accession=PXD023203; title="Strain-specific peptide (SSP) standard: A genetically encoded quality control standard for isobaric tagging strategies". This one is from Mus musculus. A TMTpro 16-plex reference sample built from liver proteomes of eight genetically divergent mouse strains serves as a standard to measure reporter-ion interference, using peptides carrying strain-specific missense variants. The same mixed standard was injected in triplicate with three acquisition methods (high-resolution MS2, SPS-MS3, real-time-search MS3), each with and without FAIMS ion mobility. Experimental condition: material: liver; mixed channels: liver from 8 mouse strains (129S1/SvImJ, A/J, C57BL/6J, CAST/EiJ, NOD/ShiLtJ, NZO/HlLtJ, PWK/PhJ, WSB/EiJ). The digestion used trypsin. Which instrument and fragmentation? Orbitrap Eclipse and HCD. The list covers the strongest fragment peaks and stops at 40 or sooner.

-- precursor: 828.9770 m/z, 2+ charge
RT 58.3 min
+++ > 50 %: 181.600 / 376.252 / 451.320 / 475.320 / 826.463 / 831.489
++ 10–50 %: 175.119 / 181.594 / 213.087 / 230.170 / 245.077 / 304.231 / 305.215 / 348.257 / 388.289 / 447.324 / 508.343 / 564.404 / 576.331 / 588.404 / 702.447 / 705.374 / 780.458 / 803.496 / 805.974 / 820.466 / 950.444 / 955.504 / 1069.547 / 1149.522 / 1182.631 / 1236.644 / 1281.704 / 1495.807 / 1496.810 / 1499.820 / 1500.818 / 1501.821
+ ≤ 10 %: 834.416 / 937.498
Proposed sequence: [TMTpro]-AVINEPS[Formyl]YK[TMTpro]
Est. probability: 85%
Competing matches: none
Modified residues: a TMTpro tag on the N-terminus, formylation on S7 and a TMTpro tag on K9
Formula: C63[13C]14H123N13[15N]4O22
Calculated monoisotopic mass: 1655.9380 Da
Share of listed intensity explained: 57%
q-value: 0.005
Protein: UDP-glucuronosyltransferase 2A3 (Ugt2a3, Q8BWQ1)
Protein positions: 431-439
Order not shown by the fragments: P6-Y8
Peaks accounted for:
213.087,int PS[Formyl]
305.215,whole tag
348.257,a1
376.252,b1
447.324,a2
451.320,y1
475.320,b2
588.404,b3
702.447,b4
803.496,a5
820.466,p-NH3++
826.463,y4
831.489,b5
937.498,y5-H2O
955.504,y5
1069.547,y6
1182.631,y7
1281.704,y8